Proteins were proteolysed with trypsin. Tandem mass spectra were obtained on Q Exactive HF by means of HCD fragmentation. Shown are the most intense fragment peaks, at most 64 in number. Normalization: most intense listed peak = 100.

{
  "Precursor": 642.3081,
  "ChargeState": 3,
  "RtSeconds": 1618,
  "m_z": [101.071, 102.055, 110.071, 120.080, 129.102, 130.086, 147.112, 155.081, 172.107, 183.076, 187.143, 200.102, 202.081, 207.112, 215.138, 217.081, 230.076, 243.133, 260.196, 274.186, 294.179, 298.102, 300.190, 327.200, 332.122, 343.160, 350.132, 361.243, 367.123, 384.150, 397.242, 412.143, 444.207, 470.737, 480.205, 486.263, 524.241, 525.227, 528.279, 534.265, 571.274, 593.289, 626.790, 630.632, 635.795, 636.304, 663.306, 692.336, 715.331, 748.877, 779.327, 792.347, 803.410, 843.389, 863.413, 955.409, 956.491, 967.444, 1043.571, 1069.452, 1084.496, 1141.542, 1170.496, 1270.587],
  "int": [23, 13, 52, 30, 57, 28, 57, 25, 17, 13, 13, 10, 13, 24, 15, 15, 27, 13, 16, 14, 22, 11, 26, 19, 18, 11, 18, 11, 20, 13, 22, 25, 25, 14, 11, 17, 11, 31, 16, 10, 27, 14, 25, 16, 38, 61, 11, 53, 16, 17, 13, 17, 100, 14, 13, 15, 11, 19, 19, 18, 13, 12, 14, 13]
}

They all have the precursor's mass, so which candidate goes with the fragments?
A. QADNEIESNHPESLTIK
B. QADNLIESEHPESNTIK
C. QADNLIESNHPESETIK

Result: C, QADNLIESNHPESETIK.

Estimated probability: 0.99
Explained peaks: 101.071 is a1, 102.055 is imm E, 110.071 is imm H, 129.102 is y1-18, 130.086 is y1-17, 147.112 is y1, 172.107 is a2, 183.076 is b2-17, 187.143 is int(TI-28), 200.102 is b2, 202.081 is int(SN), 215.138 is int(TI), 217.081 is int(ES), 230.076 is int(DN), 243.133 is int(IE), 260.196 is y2, 298.102 is b3-17, 343.160 is int(DNL), 361.243 is y3, 412.143 is b4-17, 444.207 is int(IESN), 470.737 is y8^2+, 524.241 is b5-18, 525.227 is b5-17, 571.274 is y10^2+, 626.790 is y11-18^2+, 635.795 is y11^2+, 636.304 is precursor-18^3+, 692.336 is y12^2+, 748.877 is y13^2+, 803.410 is y7, 863.413 is y15^2+, 967.444 is b9-18, 1141.542 is y10, 1270.587 is y11